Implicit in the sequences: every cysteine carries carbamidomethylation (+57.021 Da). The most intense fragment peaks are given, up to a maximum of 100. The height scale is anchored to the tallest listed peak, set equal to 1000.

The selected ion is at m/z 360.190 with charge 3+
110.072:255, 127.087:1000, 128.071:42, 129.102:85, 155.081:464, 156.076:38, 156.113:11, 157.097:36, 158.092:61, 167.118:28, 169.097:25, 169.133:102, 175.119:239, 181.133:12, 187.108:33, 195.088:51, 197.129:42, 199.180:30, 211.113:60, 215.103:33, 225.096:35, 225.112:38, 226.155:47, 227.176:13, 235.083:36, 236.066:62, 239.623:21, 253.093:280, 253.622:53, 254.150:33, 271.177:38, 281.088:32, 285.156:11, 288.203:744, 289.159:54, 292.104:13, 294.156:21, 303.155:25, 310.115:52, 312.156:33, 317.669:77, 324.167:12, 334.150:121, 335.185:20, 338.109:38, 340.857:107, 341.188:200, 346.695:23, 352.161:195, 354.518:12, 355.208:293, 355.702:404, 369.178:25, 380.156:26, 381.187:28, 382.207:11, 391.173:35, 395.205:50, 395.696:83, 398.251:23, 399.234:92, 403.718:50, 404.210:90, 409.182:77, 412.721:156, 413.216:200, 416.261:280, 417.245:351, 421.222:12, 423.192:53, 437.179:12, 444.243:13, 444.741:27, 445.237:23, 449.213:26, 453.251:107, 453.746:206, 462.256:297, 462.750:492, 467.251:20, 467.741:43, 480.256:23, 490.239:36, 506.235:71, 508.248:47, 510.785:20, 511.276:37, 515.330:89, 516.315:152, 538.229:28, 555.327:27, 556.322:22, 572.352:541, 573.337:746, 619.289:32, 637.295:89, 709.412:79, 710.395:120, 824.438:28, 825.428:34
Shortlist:
- GPVDHGVQ[+0.9840]IR (75%)
- GPVDHGVQIR picked at isotope +1 (15%)
The extra dalton could be deamidation or an isotope peak.
Protein match: Cingulin (CGN, Q9P2M7); Residues: 12-21; Observed mass: 1077.548 Da
Fragment annotation for the leading candidate:
110.07 → Imm-H
127.09 → a2
129.10 → int GV-CO
155.08 → b2
157.10 → int GV
158.09 → y1-NH3
169.13 → int PV-CO
175.12 → y1
187.11 → int VD-CO
195.09 → int HG
197.13 → int PV
215.10 → int VD
225.10 → int DH-CO
226.16 → a3
253.09 → int DH
253.62 → b5++
254.15 → b3
271.18 → y2-NH3
288.20 → y2
294.16 → int HGV
310.12 → int DHG
312.16 → int PVD
341.19 → y9+++
352.16 → int VDH
354.52 → p-NH3+++
355.70 → y6++
369.18 → b4
399.23 → y3-H2O
404.21 → y7-H2O++
409.18 → int VDHG
413.22 → y7++
417.25 → y3
449.21 → int PVDH
453.75 → y8-H2O++
462.75 → y8++
506.24 → b5
511.28 → y9++
516.32 → y4
573.34 → y5
710.40 → y6
825.43 → y7

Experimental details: The analysed material came from Homo sapiens. Peptides were generated by digestion with trypsin. How were the ions fragmented? By HCD.